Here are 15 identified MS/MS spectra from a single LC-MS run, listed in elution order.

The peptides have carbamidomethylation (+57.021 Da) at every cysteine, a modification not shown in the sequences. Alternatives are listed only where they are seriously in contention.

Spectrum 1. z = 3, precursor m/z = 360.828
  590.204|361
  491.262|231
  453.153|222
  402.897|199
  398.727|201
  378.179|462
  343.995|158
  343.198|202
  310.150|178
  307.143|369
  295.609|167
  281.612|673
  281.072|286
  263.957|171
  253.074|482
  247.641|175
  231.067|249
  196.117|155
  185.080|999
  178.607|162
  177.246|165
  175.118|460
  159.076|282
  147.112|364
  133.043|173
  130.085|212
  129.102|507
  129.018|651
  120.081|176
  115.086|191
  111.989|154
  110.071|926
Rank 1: [Acetyl]-MASEELACK - 0.99
Theoretical neutral mass: 1079.4627 Da; Explained intensity: 26%; Protein: EF-hand domain-containing protein D1 (EFHD1, Q9BUP0); Location: 1-9; Neutral mass: 1079.462 Da
Peaks accounted for:
129.102: y1-H2O+
378.179: y3+
307.143: y2+
147.112: y1+
590.204: b5+
491.262: y4+
130.085: y1-NH3+
133.043: imm. C(cam)

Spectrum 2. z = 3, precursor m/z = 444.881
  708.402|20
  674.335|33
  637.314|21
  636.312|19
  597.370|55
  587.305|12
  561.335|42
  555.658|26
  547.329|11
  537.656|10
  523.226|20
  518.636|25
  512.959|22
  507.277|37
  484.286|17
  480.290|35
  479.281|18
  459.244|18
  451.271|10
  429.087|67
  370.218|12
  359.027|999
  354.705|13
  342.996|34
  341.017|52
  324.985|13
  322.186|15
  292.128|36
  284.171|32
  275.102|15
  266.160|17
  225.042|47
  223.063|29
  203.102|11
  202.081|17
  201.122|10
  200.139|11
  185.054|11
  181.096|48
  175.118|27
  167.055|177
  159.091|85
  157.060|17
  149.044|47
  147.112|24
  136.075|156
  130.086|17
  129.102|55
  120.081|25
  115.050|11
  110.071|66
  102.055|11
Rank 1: SNTENLSQHFR - 0.90
Theoretical neutral mass: 1331.6218 Da; Explained intensity: 9%; Protein: LIM domain and actin-binding protein 1 (LIMA1, Q9UHB6); Location: 55-65; Neutral mass: 1331.621 Da
Peaks accounted for:
110.071: imm. H
674.335: y5+
175.118: y1+
120.081: imm. F
459.244: y3+
202.081: b2+
322.186: y2+
587.305: y4+
185.054: b2-NH3+
102.055: imm. E
Another precursor seems to contribute: RVNHWLTCSR, 3+, precursor 443.56. Ions: b3+ 370.218, b4+ 507.277, y4+ 523.226, y5+ 636.312

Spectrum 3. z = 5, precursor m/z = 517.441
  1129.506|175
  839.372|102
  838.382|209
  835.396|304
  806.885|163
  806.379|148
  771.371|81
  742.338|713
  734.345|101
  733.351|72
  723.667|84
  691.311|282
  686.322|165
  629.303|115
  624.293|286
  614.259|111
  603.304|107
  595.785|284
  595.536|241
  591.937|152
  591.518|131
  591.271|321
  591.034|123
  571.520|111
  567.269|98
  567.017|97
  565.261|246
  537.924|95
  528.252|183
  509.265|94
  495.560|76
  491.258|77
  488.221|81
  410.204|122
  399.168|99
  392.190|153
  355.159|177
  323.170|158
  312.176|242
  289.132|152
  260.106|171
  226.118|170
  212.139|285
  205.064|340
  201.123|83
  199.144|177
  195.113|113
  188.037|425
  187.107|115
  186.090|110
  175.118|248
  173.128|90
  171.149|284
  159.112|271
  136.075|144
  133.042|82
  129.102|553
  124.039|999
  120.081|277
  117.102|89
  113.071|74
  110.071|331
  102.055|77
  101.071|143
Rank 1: GM[Oxidation]PPQSVVCKPQEPGHFYSEHR - 0.99
Theoretical neutral mass: 2582.1795 Da; Explained intensity: 45%; Protein: Angiomotin (AMOT, Q4VCS5); Location: 246-267; Neutral mass: 2582.169 Da
Peaks accounted for:
742.338: y12++
205.064: b2+
110.071: imm. H
591.271: y14+++
624.293: y15+++
691.311: y5+
120.081: imm. F
175.118: y1+
565.261: y9++
312.176: y2+
838.382: y6+
528.252: y4+
355.159: int(PQE)
1129.506: y9+
686.322: y17+++
806.885: y13++ isotope
323.170: int(PPQ)
806.379: y13++
136.075: imm. Y
101.071: imm. Q
410.204: int(PPQS)
614.259: b6+
399.168: b4+
537.924: y13+++
133.042: imm. C(cam)
488.221: y7++
102.055: imm. E

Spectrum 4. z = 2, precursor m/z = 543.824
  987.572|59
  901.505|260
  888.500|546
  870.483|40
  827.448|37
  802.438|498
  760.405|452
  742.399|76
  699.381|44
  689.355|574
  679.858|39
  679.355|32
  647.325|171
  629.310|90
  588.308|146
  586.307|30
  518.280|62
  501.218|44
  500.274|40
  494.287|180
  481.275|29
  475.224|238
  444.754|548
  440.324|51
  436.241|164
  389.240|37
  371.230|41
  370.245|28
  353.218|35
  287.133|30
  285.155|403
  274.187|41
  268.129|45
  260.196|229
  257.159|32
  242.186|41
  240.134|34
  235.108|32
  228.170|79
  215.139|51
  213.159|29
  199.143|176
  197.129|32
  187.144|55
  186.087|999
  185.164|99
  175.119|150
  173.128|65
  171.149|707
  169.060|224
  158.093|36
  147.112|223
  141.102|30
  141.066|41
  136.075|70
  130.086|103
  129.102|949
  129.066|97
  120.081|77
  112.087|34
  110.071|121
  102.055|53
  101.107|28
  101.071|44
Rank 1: VVKLEEELK - 0.99
Theoretical neutral mass: 1085.6332 Da; Explained intensity: 52%; Protein: Angiomotin (AMOT, Q4VCS5); Location: 586-594; Neutral mass: 1085.633 Da
Peaks accounted for:
129.102: y1-H2O+
171.149: a2+
444.754: y7++
888.500: y7+
760.405: y6+
260.196: y2+
147.112: y1+
494.287: y8++
199.143: b2+
647.325: y5+
436.241: y7-NH3++
130.086: y1-NH3+
629.310: y5-H2O+
228.170: int(VK)
742.399: y6-H2O+
518.280: y4+
987.572: y8+
102.055: imm. E
440.324: b4+
501.218: int(LEEE)
242.186: y2-H2O+
371.230: y3-H2O+
870.483: y7-H2O+
500.274: y4-H2O+
389.240: y3+
827.448: b7+
101.107: imm. K

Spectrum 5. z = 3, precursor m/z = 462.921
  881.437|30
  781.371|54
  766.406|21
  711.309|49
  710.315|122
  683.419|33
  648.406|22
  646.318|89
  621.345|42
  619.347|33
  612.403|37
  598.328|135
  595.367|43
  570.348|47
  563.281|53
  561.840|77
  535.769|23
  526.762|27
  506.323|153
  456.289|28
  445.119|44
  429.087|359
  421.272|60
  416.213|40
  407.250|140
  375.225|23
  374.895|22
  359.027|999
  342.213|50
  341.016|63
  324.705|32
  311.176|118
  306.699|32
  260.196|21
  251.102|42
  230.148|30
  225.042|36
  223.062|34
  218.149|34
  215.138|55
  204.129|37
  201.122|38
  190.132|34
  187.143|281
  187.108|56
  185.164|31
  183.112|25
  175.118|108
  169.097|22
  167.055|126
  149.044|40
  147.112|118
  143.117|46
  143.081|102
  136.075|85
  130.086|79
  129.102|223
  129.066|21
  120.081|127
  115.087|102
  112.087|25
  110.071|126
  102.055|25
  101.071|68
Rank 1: RIHVDFSQSVAK - 0.99
Theoretical neutral mass: 1385.7415 Da; Explained intensity: 27%; Protein: Peptidyl-prolyl cis-trans isomerase-like 4 (PPIL4, Q8WUA2); Location: 310-321; Neutral mass: 1385.741 Da
Peaks accounted for:
129.102: y1-H2O+
506.323: b4+
407.250: b3+
120.081: imm. F
110.071: imm. H
147.112: y1+
311.176: b5++
130.086: y1-NH3+
101.071: imm. Q
621.345: b5+
201.122: y2-NH3+
204.129: b3++
218.149: y2+
881.437: y8+
526.762: b9-H2O++
112.087: imm. R-NH3
535.769: b9++
766.406: y7+

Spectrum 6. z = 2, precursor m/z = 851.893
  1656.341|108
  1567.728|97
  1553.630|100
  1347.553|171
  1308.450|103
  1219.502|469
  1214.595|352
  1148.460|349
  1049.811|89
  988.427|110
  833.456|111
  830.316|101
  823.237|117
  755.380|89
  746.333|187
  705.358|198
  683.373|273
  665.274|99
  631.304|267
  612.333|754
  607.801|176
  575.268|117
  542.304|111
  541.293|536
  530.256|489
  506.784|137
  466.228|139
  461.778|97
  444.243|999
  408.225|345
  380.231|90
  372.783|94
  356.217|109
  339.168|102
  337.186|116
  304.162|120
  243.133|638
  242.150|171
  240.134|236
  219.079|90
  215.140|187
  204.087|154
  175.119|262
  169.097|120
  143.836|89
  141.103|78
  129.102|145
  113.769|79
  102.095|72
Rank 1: IELQACNQDTPEER - 0.99
Theoretical neutral mass: 1701.7628 Da; Explained intensity: 34%; Protein: Insulin receptor (INSR, P06213); Location: 820-833; Neutral mass: 1701.771 Da
Peaks accounted for:
243.133: b2+
530.256: y4+
1219.502: y10+
1148.460: y9+
631.304: y5+
175.119: y1+
746.333: y6+
215.140: a2+
1347.553: y11+
304.162: y2+
988.427: y8+
356.217: b3+
665.274: y11-H2O++

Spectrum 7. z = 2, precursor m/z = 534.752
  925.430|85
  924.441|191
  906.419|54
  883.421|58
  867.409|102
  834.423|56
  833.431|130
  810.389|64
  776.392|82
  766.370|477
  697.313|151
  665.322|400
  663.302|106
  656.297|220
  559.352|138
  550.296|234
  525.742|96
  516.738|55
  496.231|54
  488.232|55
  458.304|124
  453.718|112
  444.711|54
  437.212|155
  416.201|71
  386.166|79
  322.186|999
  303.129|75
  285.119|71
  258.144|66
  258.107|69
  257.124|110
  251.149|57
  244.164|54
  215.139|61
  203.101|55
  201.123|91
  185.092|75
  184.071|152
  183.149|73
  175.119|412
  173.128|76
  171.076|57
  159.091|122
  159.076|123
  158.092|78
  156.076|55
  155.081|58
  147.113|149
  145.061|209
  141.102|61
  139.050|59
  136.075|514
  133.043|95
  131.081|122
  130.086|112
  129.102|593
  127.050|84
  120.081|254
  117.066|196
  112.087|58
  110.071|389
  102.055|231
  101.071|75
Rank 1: GSGTTDLDFR - 0.99
Theoretical neutral mass: 1067.4884 Da; Explained intensity: 50%; Protein: RNA-binding protein 6 (RBM6, P78332); Location: 239-248; Neutral mass: 1067.489 Da
Peaks accounted for:
322.186: y2+
766.370: y6+
175.119: y1+
665.322: y5+
120.081: imm. F
550.296: y4+
145.061: b2+
117.066: a2+
924.441: y8+
437.212: y3+
184.071: b3-H2O+
159.076: int(GT)
131.081: int(GT-CO)
453.718: y8-H2O++
867.409: y7+
525.742: precursor-H2O++
127.050: b2-H2O+
386.166: b5-H2O+
158.092: y1-NH3+
185.092: int(TT-H2O)
303.129: b4+
285.119: b4-H2O+
112.087: imm. R-NH3
203.101: int(TT)

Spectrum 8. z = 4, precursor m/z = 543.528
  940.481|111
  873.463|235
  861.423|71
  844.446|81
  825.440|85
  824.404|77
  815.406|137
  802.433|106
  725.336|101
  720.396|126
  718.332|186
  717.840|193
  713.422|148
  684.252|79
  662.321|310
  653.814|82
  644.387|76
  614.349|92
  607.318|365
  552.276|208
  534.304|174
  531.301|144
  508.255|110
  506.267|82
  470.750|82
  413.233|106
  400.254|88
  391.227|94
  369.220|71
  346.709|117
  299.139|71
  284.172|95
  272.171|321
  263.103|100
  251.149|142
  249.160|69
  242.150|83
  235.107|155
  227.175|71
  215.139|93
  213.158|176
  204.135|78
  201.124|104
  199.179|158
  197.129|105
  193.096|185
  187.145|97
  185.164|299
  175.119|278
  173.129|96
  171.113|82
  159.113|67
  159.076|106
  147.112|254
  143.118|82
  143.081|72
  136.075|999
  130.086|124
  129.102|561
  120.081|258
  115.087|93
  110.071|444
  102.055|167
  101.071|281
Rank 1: VLHQELQGYYDNADKLHK - 0.99
Theoretical neutral mass: 2170.0807 Da; Explained intensity: 48%; Protein: Angiomotin-like protein 1 (AMOTL1, Q8IY63); Location: 454-471; Neutral mass: 2170.083 Da
Peaks accounted for:
136.075: imm. Y
129.102: y1-H2O+
110.071: imm. H
607.318: b5+
662.321: y11++
185.164: a2+
101.071: imm. Q
147.112: y1+
552.276: y9++
717.840: y12-NH3++
213.158: b2+
102.055: imm. E
720.396: b6+
130.086: y1-NH3+
940.481: y8+
413.233: y7++
284.172: y2+
470.750: y8++
653.814: y11-NH3++

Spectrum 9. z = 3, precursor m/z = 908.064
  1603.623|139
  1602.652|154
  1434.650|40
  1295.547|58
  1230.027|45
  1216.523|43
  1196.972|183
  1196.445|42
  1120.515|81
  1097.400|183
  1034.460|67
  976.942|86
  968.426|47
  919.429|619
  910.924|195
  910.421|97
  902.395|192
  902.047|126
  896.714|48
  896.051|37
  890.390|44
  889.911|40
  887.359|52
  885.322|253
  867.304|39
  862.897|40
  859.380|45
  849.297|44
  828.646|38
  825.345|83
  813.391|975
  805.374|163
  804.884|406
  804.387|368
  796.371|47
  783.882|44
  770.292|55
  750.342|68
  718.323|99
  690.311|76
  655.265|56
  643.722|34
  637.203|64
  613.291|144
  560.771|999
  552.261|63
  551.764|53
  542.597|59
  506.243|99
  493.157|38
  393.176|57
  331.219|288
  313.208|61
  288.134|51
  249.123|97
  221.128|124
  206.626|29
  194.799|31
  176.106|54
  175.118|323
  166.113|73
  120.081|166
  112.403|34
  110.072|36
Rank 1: FTGSFDDDPDPHRDPYGEEVDRR - 0.90
Theoretical neutral mass: 2721.1692 Da; Explained intensity: 77%; Protein: Protein transport protein Sec16A (SEC16A, O15027); Location: 1324-1346; Neutral mass: 2721.170 Da
Peaks accounted for:
560.771: y9++
813.391: y13++
919.429: y15++
804.884: y13-NH3++
804.387: y13-H2O++
175.118: y1+
331.219: y2+
885.322: b8+
910.924: y15-NH3++
902.395: precursor-NH3+++
1097.400: b10+
120.081: imm. F
1602.652: b14+
902.047: precursor-H2O+++
221.128: a2+
506.243: int(DPHR)
718.323: int(PDPHRD)
249.123: b2+
910.421: y15-H2O++
976.942: y16++
166.113: y2++
1034.460: y17++
552.261: y9-NH3++
313.208: y2-H2O+
393.176: b4+
655.265: b6+
770.292: b7+
551.764: y9-H2O++
288.134: b3-H2O+
968.426: y16-NH3++
867.304: b8-H2O+
493.157: int(FDDD)
110.072: imm. H

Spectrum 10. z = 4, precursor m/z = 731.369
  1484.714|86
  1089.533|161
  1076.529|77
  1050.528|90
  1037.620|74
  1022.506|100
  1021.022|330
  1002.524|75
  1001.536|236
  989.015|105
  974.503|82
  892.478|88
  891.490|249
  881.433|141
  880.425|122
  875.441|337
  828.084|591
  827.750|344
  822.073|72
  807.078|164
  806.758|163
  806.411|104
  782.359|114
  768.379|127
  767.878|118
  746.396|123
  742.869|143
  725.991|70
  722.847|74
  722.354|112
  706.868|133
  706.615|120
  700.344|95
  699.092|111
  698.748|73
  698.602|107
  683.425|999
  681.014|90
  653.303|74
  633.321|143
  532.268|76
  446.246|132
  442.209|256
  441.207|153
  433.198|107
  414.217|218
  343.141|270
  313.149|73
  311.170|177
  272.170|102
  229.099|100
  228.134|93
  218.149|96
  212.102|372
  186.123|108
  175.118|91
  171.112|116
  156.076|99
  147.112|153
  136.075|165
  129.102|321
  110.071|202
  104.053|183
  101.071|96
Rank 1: MPNVPNTQPAIM[Oxidation]KPTEEHPAYTQIAK - 0.90
Theoretical neutral mass: 2921.4415 Da; Explained intensity: 49%; Protein: Secretory carrier-associated membrane protein 1 (SCAMP1, O15126); Location: 53-78; Neutral mass: 2921.447 Da
Peaks accounted for:
828.084: y22+++ isotope
827.750: y22+++
1021.022: y18++
129.102: y1-H2O+
343.141: b3+
442.209: b4+
891.490: y8+
414.217: a4+
110.071: imm. H
104.053: imm. M
311.170: int(PNV)
136.075: imm. Y
147.112: y1+
441.207: int(PNTQ)
742.869: y13++
446.246: y8++
768.379: b14++
880.425: y15++
698.602: y25++++
989.015: y18-CH4SO++
229.099: b2+
218.149: y2+
101.071: imm. Q
681.014: y18+++
1484.714: y13+
1076.529: y19-NH3++
653.303: b6+
313.149: int(PNT)
Another precursor seems to contribute: VAGM[Oxidation]DVELTVEER, 2+, precursor 732.36. Ions: b2+ 171.112, y1+ 175.118, b3+ 228.134, y3+ 433.198, y4+ 532.268, y5+ 633.321, y6+ 746.396, y7+ 875.441, y8+ 974.503, y9+ 1089.533

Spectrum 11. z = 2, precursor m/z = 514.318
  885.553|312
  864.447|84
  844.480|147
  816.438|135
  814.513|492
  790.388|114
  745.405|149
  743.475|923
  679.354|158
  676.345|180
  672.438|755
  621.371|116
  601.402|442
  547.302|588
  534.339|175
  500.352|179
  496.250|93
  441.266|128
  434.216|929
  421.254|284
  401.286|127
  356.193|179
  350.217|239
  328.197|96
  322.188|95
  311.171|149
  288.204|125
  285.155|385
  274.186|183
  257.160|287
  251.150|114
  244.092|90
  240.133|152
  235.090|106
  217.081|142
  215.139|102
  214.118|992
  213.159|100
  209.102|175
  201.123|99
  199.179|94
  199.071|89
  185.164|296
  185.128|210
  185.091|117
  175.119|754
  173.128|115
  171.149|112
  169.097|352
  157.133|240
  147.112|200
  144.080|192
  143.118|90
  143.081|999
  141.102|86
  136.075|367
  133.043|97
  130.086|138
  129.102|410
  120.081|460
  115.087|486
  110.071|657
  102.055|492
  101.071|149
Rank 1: AAAAAATVLLR - 0.99
Theoretical neutral mass: 1026.6186 Da; Explained intensity: 44%; Protein: Thiamine transporter 1 (SLC19A2, O60779); Location: 11-21; Neutral mass: 1026.621 Da
Peaks accounted for:
143.081: b2+
214.118: b3+
743.475: y7+
672.438: y6+
175.119: y1+
814.513: y8+
115.087: a2+
601.402: y5+
285.155: b4+
885.553: y9+
257.160: a4+
356.193: b5+
500.352: y4+
401.286: y3+
288.204: y2+
173.128: int(TV-CO)
201.123: int(TV)
328.197: a5+
Another precursor seems to contribute: VIHALSENELCVR, 3+, precursor 513.94. Ions: b2+ 213.159, y2+ 274.186, b3+ 350.217, b4+ 421.254, y3+ 434.216, b5+ 534.339, y4+ 547.302, b6+ 621.371, y5+ 676.345, y6+ 790.388

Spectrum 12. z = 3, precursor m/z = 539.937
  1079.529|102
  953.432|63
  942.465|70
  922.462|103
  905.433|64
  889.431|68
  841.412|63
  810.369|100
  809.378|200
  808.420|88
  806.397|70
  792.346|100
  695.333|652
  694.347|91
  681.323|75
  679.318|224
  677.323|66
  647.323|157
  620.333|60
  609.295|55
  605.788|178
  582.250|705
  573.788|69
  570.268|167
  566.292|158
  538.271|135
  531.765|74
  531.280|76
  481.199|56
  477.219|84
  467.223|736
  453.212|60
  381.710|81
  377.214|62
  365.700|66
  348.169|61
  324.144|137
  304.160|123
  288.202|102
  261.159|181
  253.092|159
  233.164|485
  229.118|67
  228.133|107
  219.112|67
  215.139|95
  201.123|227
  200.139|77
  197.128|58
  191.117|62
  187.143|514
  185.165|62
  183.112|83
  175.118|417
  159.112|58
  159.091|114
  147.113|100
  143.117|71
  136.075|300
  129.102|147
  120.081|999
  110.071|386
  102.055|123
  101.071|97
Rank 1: FLFASVM[Oxidation]ADKDTTR - 0.99
Theoretical neutral mass: 1616.7868 Da; Explained intensity: 34%; Protein: Sortilin (SORT1, Q99523); Location: 312-325; Neutral mass: 1616.789 Da
Peaks accounted for:
120.081: imm. F
233.164: a2+
175.118: y1+
679.318: y12++
261.159: b2+
605.788: y11++
570.268: y10++
566.292: b5+
647.323: y12-CH4SO++
538.271: y10-CH4SO++
477.219: y8++
806.397: y7+
573.788: y11-CH4SO++
889.431: y8-CH4SO+
953.432: y8+
377.214: y3+
620.333: y5+
Another precursor seems to contribute: LTHDVELNLDYER, 3+, precursor 539.60. Ions: b2+ 215.139, y2+ 304.160, b4+ 467.223, y4+ 582.250, b6+ 695.333, b7+ 808.420, y6+ 809.378, b8+ 922.462

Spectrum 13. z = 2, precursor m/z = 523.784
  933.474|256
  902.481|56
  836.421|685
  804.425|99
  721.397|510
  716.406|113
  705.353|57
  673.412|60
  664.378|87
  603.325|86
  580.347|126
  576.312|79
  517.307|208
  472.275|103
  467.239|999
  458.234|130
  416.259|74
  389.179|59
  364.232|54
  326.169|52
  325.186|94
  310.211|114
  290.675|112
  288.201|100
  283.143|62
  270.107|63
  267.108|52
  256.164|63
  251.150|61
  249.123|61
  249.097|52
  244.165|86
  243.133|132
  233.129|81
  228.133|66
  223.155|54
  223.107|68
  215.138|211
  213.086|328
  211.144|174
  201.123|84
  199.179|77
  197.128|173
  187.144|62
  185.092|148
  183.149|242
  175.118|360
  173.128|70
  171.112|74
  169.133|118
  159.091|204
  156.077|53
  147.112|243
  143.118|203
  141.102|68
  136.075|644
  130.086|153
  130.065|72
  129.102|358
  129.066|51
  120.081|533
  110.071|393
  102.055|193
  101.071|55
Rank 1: LPDGFTQLR - 0.99
Theoretical neutral mass: 1045.5556 Da; Explained intensity: 48%; Protein: Protein scribble homolog (SCRIB, Q14160); Location: 120-128; Neutral mass: 1045.553 Da
Peaks accounted for:
467.239: y8++
836.421: y7+
120.081: imm. F
721.397: y6+
175.118: y1+
213.086: int(PD)
933.474: y8+
183.149: a2+
517.307: y4+
211.144: b2+
185.092: int(PD-CO)
458.234: y8-H2O++
288.201: y2+
664.378: y5+
416.259: y3+
270.107: int(PDG)
249.123: int(FT)
101.071: imm. Q
326.169: b3+

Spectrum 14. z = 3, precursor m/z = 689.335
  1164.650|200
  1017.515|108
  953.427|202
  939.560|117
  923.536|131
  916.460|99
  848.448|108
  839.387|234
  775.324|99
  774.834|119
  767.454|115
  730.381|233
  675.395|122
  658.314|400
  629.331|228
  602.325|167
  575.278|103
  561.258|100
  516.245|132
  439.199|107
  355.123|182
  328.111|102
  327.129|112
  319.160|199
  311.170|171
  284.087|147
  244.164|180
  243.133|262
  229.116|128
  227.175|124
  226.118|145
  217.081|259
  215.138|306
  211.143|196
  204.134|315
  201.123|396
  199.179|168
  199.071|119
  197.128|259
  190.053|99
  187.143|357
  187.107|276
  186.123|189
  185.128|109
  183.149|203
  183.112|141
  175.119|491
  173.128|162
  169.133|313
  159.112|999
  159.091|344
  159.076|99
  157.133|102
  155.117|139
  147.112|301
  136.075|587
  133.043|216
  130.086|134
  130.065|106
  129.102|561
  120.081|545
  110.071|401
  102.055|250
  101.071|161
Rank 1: IPM[Oxidation]SALPYCTWQEVQAR - 0.99
Theoretical neutral mass: 2064.9761 Da; Explained intensity: 24%; Protein: Autophagy-related protein 9A (ATG9A, Q7Z3C6); Location: 170-186; Neutral mass: 2064.983 Da
Peaks accounted for:
136.075: imm. Y
175.119: y1+
159.091: imm. W
102.055: imm. E
730.381: y6+
629.331: b6+
133.043: imm. C(cam)
183.149: a2+
211.143: b2+
602.325: y5+
101.071: imm. Q
516.245: b5+
1017.515: y8+
916.460: y7+

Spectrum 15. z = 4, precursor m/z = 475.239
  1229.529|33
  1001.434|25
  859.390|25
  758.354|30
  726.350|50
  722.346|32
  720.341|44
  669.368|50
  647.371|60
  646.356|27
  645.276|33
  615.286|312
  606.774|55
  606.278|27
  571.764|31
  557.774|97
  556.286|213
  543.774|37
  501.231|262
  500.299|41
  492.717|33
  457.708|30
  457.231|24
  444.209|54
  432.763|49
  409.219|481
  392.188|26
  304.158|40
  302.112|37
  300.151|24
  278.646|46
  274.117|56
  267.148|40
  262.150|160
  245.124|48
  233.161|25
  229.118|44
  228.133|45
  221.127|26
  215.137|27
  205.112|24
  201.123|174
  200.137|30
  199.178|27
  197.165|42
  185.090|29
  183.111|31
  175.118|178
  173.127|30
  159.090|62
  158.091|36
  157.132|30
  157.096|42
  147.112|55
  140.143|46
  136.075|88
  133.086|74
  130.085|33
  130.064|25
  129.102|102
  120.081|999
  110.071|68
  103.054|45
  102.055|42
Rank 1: SPWHHIENLDLFFSR - 0.99
Theoretical neutral mass: 1896.9271 Da; Explained intensity: 71%; Protein: Autophagy-related protein 9A (ATG9A, Q7Z3C6); Location: 35-49; Neutral mass: 1896.927 Da
Peaks accounted for:
120.081: imm. F
409.219: y3+
615.286: b10++
501.231: b8++
556.286: y4+
175.118: y1+
201.123: int(LD-CO)
262.150: y2+
557.774: b9++
110.071: imm. H
159.090: imm. W
606.774: b10-NH3++
444.209: b7++
669.368: y5+
245.124: y2-NH3+
278.646: y4++
228.133: int(NL)
229.118: int(LD)
157.096: a2+
102.055: imm. E
158.091: y1-NH3+
492.717: b8-NH3++
200.137: int(NL-CO)
185.090: b2+
606.278: b10-H2O++
392.188: y3-NH3+
205.112: y3++

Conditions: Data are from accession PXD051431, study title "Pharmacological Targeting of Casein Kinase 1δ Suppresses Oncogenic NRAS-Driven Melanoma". Sample organism: Homo sapiens. The study asks how oncogenic NRAS Q61 mutants are stabilised in melanoma and identifies CK1δ and the deubiquitinase USP46 as regulators. Tandem affinity purification coupled to mass spectrometry was used to find interactors of FLAG-S-tagged NRAS Q61R and USP46, compared with an empty vector control, in melanoma cells. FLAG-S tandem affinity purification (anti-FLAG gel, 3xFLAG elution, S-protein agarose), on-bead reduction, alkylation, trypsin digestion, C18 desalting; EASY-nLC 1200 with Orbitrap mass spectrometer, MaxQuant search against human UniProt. Recorded for this sample: material: cells; treatment: bait: FLAG-S-USP46; extract: tandem affinity purification (anti-FLAG then S-protein). Digestion was done with trypsin. Instrument: Q Exactive (fragmentation by HCD).